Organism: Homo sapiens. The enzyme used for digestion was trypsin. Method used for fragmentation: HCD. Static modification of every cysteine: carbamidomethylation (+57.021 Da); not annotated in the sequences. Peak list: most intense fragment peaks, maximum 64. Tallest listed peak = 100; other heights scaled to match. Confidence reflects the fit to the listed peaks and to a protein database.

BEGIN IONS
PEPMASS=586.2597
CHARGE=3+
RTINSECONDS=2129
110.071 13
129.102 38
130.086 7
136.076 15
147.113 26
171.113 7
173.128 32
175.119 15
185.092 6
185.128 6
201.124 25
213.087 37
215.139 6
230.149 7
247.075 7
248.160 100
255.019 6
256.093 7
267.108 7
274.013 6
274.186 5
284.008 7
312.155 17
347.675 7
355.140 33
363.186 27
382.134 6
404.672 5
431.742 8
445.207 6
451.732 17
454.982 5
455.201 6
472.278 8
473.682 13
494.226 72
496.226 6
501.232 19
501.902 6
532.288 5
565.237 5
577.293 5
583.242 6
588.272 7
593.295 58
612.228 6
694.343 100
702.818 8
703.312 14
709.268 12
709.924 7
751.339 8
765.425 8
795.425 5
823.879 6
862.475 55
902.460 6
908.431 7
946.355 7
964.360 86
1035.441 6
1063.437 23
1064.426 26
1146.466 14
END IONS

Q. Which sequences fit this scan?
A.
#1 [-17.0265]-QGSPTEHEDVTVMDTK	0.99

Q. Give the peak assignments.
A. 110.071: imm. H; 129.102: y1-18; 130.086: y1-17; 147.113: y1; 173.128: internal VT-28; 185.092: internal SP; 201.124: internal VT; 230.149: y2-18; 247.075: internal MD; 248.160: y2; 256.093: b3; 267.108: internal EH; 347.675: y6(2+); 363.186: y3; 382.134: internal HED; 473.682: b9-18(2+); 494.226: y4; 501.232: y13(3+); 583.242: b6; 593.295: y5; 694.343: y6; 702.818: y12(2+); 751.339: y13(2+); 908.431: y8; 946.355: b9-18; 964.360: b9; 1035.441: a10; 1063.437: b10; 1146.466: b11-18